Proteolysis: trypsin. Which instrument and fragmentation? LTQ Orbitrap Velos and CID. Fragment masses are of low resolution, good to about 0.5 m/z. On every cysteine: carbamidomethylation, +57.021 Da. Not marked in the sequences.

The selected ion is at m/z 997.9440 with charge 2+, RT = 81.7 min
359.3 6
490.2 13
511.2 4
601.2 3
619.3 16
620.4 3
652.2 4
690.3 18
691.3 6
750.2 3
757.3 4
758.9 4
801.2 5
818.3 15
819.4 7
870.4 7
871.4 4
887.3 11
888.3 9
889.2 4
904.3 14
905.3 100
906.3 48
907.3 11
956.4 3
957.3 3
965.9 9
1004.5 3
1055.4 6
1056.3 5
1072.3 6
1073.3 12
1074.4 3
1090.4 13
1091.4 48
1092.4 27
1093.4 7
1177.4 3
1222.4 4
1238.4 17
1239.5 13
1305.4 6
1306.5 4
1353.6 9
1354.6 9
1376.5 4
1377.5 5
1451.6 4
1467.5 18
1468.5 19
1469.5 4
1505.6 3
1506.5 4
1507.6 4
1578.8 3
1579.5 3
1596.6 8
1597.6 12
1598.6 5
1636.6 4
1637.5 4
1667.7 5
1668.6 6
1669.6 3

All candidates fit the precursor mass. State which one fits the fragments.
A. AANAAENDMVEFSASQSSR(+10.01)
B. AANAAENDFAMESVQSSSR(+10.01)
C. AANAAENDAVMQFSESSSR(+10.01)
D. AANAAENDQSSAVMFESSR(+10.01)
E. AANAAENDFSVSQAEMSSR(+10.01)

Final answer: E, AANAAENDFSVSQAEMSSR(+10.01). Looking at matched b and y ions, we get 10 for A, 13 for B, 9 for C, 10 for D and 21 for E.

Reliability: very high
Matched peaks: y8+ = 905.3, y8+ 13C = 906.3, y10+ = 1091.4, y10+ 13C = 1092.4, y13+ 13C = 1468.5, y13+ = 1467.5, y6+ = 690.3, y11+ = 1238.4, y5+ = 619.3, y7+ = 818.3, b9+ = 904.3, y4+ = 490.2, y11+ 13C = 1239.5, b11+ = 1090.4, b11-NH3+ = 1073.3, b9-NH3+ or y8-H2O+ = 887.3, y12+ 13C = 1354.6, y12+ = 1353.6, y14+ = 1596.6, y7+ 13C = 819.4, b13+ = 1305.4, y15+ 13C = 1668.6, y6+ 13C = 691.3, b11-H2O+ = 1072.3, y7-NH3+ = 801.2, y15+ = 1667.7, b14+ = 1376.5, b16+ 13C = 1637.5, b8+ = 757.3, b16+ = 1636.6, b6-NH3+ = 511.2, b13+ 13C = 1306.5, b15+ = 1505.6, y9+ = 1004.5, y5-H2O+ = 601.2, y5+ 13C = 620.4, b12+ = 1177.4